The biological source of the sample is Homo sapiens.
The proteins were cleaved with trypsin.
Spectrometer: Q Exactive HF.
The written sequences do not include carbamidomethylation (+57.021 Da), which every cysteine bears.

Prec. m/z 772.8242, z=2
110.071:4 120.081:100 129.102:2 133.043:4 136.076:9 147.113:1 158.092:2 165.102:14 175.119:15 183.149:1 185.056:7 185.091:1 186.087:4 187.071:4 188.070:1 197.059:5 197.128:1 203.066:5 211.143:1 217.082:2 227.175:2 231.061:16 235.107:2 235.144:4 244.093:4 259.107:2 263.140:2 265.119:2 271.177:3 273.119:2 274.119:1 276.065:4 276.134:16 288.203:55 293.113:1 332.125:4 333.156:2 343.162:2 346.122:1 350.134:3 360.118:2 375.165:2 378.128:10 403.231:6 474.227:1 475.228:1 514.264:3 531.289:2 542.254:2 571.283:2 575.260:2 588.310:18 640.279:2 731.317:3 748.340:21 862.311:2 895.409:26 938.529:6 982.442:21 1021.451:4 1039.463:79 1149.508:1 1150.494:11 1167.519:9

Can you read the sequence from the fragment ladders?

Converting the precursor at m/z 772.8242 (2+) to neutral mass gives 1543.634 Da.

We read the y series from the C-terminus, starting from water plus a proton (19.018):
y1 175.119: +156.101 = R
y2 288.203: +113.084 = L/I
y3 403.231: +115.028 = D
y4 531.289: +128.058 = Q
y5 588.310: +57.021 = G
y6 748.340: +160.030 = C(+57.02)
y7 895.409: +147.069 = F
y8 982.442: +87.033 = S
y9 1039.463: +57.021 = G
y10 1167.519: +128.056 = Q
Last y ion to MH+: 377.12 = an unresolved gap

Reading the b ions from the N-terminus, with a proton (1.007) as the start:
b2 231.061: +230.054 = a gap consistent with D + D
b3 378.128: +147.067 = F

These singly charged ions give only part of the sequence: [230.054 Da]FQGSFCGQDLR. L stands for leucine or isoleucine, which have the same mass.

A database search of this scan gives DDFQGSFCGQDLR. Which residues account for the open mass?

DD accounts for the 230.054 gap (calc. 230.054).
Total: 1543.636 Da calculated, 1543.634 Da from the precursor.

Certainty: 99%
Annotated peaks: 120.081 [imm(F)], 1039.463 [y9], 288.203 [y2], 895.409 [y7], 982.442 [y8], 748.340 [y6], 588.310 [y5], 231.061 [b2], 276.134 [internal FQ], 175.119 [y1], 1150.494 [y10-NH3], 378.128 [b3], 1167.519 [y10], 403.231 [y3], 203.066 [a2], 133.043 [imm(C(cam))], 186.087 [internal QG], 1021.451 [y9-H2O], 244.093 [internal QD], 271.177 [y2-NH3], 514.264 [y4-NH3], 350.134 [a3], 731.317 [y6-NH3], 235.107 [internal SF], 575.260 [y10-H2O^2], 158.092 [y1-NH3], 571.283 [y5-NH3], 273.119 [internal QGS], 360.118 [b3-H2O], 531.289 [y4], 333.156 [internal FQG], 1149.508 [y10-H2O]